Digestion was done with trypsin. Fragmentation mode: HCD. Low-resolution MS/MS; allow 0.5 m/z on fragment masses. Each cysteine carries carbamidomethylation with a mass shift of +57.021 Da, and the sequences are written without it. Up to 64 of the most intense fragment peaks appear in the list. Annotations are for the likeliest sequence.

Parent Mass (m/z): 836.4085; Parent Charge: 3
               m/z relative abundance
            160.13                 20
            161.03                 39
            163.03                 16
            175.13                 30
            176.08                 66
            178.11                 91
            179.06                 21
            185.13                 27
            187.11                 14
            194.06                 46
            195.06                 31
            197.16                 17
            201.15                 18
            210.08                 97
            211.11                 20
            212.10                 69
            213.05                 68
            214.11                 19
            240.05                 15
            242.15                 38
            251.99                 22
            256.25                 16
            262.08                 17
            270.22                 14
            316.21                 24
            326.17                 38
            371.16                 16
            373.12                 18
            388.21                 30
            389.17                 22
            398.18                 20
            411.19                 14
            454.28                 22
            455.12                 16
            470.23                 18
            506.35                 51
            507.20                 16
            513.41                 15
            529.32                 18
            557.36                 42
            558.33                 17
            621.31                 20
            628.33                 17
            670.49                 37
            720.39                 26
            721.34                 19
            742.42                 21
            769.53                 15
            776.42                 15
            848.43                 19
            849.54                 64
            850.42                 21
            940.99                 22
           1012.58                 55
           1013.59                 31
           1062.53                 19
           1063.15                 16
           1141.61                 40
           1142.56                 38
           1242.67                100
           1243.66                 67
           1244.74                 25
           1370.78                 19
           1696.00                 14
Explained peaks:
175.13 → y1
506.35 → y4
621.31 → y5
720.39 → y6
849.54 → y7
1012.58 → y8
1141.61 → y9
1242.67 → y10
1370.78 → y11
742.42 → y12++
1696.00 → y14
848.43 → y14++
1062.53 → y18++
256.25 → b2
513.41 → b4
628.33 → b5
507.20 → y4 isotope
850.42 → y7 isotope
1013.59 → y8 isotope
1243.66 → y10 isotope
Putative peptide: [+43.0058]-VLKEDALPDLKTEYEVDSEDR (0.80)